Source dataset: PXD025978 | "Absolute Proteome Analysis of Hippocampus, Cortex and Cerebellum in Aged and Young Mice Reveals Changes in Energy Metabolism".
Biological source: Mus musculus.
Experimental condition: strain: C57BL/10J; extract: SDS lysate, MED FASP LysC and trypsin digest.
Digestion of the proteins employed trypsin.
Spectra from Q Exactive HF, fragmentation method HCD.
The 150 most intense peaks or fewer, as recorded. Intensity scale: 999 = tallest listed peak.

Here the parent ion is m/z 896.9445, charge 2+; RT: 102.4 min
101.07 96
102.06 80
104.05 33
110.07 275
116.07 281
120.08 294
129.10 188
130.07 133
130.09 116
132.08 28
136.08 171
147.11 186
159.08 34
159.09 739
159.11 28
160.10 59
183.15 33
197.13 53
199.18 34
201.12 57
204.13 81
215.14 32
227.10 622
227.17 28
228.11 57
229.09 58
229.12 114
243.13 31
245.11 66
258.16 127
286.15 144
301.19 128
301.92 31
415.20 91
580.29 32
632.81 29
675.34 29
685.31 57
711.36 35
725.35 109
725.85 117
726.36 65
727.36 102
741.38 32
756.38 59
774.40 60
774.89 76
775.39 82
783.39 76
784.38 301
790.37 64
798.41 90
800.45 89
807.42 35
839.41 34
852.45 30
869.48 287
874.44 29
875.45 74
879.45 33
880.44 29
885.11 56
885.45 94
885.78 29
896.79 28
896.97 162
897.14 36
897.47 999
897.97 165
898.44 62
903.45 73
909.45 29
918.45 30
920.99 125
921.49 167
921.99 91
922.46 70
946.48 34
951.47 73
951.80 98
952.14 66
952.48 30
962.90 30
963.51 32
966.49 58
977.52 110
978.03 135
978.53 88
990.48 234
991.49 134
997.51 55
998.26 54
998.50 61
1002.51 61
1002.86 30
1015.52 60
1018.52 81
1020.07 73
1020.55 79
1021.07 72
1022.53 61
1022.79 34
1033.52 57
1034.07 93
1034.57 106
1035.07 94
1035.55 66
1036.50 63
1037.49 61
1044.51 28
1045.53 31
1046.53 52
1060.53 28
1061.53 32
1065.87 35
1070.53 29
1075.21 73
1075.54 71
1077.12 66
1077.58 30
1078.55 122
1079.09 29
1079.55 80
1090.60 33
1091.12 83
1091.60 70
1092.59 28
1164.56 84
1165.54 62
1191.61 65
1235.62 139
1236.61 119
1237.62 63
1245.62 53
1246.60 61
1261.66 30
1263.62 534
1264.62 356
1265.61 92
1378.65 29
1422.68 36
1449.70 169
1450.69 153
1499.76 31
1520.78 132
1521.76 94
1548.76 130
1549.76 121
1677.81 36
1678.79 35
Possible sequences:
1) GWFGARVTN[+0.9840]SSVWVEP | 0.90
Modifications: deamidation on N9
Calculated mass: 1791.8580 Da
Intensity explained: 36%
Backbone bonds with an ion: 10 of 15
Peak identities:
| m/z | ion |
|---|---|
| 116.07 | y1 |
| 245.11 | y2 |
| 775.39 | y14^2+ |
| 675.34 | b6 |
| 774.40 | b7 |
| 875.45 | b8 |
| 990.48 | b9 |
| 1164.56 | b11 |
| 1263.62 | b12 |
| 1449.70 | b13 |
| 725.35 | b13^2+ |
| 1548.76 | b14 |
| 774.89 | b14^2+ |
| 1677.81 | b15 |
| 839.41 | b15^2+ |
| 227.10 | y2-18 |
| 756.38 | b7-18 |
| 1245.62 | b12-18 |
| 1246.60 | b12-17 |
| 1235.62 | a12 |
| 415.20 | int(WVE) |
| 102.06 | Imm-E |
| 120.08 | Imm-F |
| 159.09 | Imm-W |
| 160.10 | Imm-W iso1 |
| 228.11 | y2-18 iso1 |
| 725.85 | b13^2+ iso1 |
| 726.36 | b13^2+ iso2 |
| 991.49 | b9 iso1 |
| 1236.61 | a12 iso1 |
| 1237.62 | a12 iso2 |
| 1264.62 | b12 iso1 |
| 1265.61 | b12 iso2 |
| 1549.76 | b14 iso1 |